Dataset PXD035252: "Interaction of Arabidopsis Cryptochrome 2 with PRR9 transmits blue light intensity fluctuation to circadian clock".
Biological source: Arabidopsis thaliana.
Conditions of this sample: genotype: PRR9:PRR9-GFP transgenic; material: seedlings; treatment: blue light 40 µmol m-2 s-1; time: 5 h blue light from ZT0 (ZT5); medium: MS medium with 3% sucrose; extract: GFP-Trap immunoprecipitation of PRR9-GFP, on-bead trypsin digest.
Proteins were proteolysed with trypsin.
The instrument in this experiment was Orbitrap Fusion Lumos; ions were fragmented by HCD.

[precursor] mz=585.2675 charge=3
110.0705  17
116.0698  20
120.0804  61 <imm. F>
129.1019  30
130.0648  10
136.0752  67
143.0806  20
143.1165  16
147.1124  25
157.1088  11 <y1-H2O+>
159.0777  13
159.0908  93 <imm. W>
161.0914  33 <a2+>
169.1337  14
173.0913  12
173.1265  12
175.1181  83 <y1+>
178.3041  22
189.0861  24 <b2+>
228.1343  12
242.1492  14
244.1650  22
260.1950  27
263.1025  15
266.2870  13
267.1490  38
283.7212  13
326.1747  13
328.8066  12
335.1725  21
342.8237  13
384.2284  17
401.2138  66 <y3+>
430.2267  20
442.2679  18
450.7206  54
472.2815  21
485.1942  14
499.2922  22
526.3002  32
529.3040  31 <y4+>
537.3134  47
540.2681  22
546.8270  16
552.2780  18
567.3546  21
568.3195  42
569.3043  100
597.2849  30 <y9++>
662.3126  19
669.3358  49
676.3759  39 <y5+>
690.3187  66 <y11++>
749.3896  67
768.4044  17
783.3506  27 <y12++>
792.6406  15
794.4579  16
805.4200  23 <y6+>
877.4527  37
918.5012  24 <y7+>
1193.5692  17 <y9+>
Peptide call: STWGEDC[+57.0215]LEFKPER (99%)
Mods: carbamidomethylation on C7
Molecular formula: C76H112N20O26S
Mass error: +1.7 ppm
Intensity explained: 35%
Bonds covered: 9 of 13
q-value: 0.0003
Residues the ladder does not order: S1-T2, G4-E5, D6-C7, P12-E13